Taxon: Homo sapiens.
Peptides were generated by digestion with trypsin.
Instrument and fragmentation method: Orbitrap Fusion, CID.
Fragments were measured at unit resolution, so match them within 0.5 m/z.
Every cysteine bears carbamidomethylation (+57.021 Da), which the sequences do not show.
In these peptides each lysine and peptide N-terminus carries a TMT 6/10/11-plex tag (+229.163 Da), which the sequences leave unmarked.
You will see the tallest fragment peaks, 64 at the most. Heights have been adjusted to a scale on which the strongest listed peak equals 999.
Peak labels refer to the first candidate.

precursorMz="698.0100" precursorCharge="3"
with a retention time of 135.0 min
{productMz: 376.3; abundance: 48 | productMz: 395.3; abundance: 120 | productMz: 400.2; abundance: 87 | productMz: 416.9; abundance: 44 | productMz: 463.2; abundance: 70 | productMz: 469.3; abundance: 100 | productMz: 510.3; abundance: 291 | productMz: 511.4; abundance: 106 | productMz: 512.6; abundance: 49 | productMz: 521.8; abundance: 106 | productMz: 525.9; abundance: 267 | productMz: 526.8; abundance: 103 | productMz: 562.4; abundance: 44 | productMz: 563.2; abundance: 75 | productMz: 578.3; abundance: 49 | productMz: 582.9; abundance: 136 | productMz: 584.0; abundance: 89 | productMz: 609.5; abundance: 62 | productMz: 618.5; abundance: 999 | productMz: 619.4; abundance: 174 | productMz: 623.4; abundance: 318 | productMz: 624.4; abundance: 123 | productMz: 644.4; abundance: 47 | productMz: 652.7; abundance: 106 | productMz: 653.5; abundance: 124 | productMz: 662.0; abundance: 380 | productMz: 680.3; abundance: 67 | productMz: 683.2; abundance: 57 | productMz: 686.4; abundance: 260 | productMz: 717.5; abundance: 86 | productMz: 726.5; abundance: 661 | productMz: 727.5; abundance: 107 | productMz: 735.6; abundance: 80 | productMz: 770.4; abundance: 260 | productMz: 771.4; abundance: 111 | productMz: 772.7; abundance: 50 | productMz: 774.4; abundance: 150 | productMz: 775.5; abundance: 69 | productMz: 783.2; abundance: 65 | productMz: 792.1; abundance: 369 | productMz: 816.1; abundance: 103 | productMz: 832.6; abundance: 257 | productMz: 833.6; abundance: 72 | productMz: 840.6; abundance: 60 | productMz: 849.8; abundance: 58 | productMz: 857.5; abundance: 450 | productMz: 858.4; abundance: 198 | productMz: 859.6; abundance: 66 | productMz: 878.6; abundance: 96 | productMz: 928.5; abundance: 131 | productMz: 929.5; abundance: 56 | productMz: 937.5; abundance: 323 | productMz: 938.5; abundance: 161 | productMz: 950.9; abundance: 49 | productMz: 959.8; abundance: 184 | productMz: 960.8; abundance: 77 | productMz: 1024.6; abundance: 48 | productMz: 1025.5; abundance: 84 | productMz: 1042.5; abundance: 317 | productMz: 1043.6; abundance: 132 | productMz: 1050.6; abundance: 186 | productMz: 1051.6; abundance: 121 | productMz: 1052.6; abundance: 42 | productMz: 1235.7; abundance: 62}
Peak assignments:
395.3	y3+
469.3	b7++
510.3	y4+
511.4	y4+ iso1
521.8	y9++
525.9	b8++
578.3	y10++
582.9	b9++
618.5	b10++
623.4	y5+
624.4	y5+ iso1
662.0	b11++
717.5	y12++
726.5	b12-H2O++
735.6	b12++
770.4	y6+
771.4	y6+ iso1
774.4	b6+
775.5	b6+ iso1
792.1	b13++
857.5	y7+
858.4	y7+ iso1
928.5	y8+
929.5	y8+ iso1
937.5	b7+
938.5	b7+ iso1
959.8	b16++
1024.6	y9-H2O+
1025.5	y9-NH3+
1042.5	y9+
1043.6	y9+ iso1
1050.6	b8+
1051.6	b8+ iso1
1235.7	b10+
What it could be:
1) GVEGSDYINASFIDGYR - 50%
2) GVEGSDYINASFLDGYR - 50%
Mass alone cannot separate the I and L versions.
Precursor neutral mass: 2091.008 Da